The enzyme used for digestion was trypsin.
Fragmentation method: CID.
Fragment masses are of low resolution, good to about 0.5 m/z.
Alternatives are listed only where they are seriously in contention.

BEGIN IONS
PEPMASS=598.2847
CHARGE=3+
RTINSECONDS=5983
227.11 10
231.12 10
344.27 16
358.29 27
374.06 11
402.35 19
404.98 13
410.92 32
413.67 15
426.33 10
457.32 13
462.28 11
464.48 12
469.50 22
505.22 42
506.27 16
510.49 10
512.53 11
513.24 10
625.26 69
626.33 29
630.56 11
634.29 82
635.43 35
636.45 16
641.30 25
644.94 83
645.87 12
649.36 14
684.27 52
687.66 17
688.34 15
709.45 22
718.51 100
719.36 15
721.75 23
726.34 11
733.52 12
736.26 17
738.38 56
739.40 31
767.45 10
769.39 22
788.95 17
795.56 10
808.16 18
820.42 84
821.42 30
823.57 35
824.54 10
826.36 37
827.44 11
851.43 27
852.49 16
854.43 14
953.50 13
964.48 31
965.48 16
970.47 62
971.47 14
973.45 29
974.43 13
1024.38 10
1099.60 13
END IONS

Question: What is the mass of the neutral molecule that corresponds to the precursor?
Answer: 1791.832 Da, where the mass equals 3 times (m/z − 1.00728).

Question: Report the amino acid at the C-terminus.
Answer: Lysine, K.

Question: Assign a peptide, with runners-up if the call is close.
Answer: RGPDQSGAGFWEFPGGK 0.99

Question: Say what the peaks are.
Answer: y4 (358.29); y5 (505.22); y6 (634.29); y7 (820.42); y7(2+) (410.92); y9(2+) (513.24); y13(2+) (684.27); b4 (426.33); b6 (641.30); b8 (769.39); b9 (826.36); b9(2+) (413.67); b10 (973.45); b12(2+) (644.94); b13(2+) (718.51); b15(2+) (795.56); b13-H2O(2+) (709.45); y5 isotope (506.27); y6 isotope (635.43); y7 isotope (821.42); b9 isotope (827.44); b10 isotope (974.43)

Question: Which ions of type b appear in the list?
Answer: b4, b6, b8, b9, b10, b12, b13 and b15.

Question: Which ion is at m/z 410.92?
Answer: The peak at m/z 410.92 is y7(2+): the last 7 residues (WEFPGGK), charge 2+.

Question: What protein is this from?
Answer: 8-oxo-dGTP diphosphatase (mutT, Q6ML06, Bdellovibrio bacteriovorus), residues 28 to 44.